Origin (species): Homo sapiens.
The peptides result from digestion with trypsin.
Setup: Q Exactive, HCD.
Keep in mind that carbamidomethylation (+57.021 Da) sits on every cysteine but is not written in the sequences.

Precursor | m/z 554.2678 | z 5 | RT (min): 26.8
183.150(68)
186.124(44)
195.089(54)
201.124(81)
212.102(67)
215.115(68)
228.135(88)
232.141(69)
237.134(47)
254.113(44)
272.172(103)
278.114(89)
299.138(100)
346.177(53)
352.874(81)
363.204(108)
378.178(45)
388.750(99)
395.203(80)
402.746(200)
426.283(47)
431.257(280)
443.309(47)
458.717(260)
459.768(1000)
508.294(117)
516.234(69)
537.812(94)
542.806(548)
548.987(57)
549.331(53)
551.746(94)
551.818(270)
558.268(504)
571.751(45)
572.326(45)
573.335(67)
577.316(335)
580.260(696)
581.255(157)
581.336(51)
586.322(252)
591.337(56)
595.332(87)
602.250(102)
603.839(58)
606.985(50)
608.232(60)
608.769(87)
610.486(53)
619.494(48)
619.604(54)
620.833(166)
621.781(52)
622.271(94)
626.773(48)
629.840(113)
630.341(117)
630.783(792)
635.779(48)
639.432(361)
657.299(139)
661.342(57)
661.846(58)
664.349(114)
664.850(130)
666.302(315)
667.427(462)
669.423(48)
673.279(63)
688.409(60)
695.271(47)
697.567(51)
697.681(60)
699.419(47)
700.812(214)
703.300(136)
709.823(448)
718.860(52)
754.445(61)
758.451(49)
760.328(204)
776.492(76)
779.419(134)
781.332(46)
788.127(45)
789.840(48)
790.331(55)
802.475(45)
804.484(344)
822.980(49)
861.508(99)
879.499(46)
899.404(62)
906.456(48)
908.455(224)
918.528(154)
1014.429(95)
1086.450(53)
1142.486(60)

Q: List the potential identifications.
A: RVLGQLHGGPSSCSATGADRSDYYGR
Est. probability: 99%

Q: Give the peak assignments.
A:
  459.768 b9++
  630.783 y11++
  580.260 y10++
  542.806 b11-H2O++
  558.268 y4
  667.427 b6
  709.823 y13++
  639.432 a6
  804.484 b7
  666.302 y12++
  431.257 b8++
  551.818 b11++
  458.717 y7++
  586.322 b12-H2O++
  700.812 y13-H2O++
  760.328 y6
  402.746 b7++
  918.528 b9
  657.299 y12-H2O++
  508.294 b10++
  861.508 b8
  1014.429 y8-NH3
  551.746 y9++
  622.271 y11-NH3++
  595.332 b12++
  395.203 y3
  776.492 a7
  516.234 y8++
  232.141 y2
  215.115 y2-NH3
  212.102 GGP internal
  899.404 y7-NH3
  1142.486 y10-NH3
  195.089 HG internal
  621.781 y11-H2O++
  718.860 b14++
  789.840 y14++
  426.283 b4
  571.751 y10-NH3++
  378.178 y3-NH3

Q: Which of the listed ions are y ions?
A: y2, y3, y4, y6, y7, y8, y9, y10, y11, y12, y13 and y14.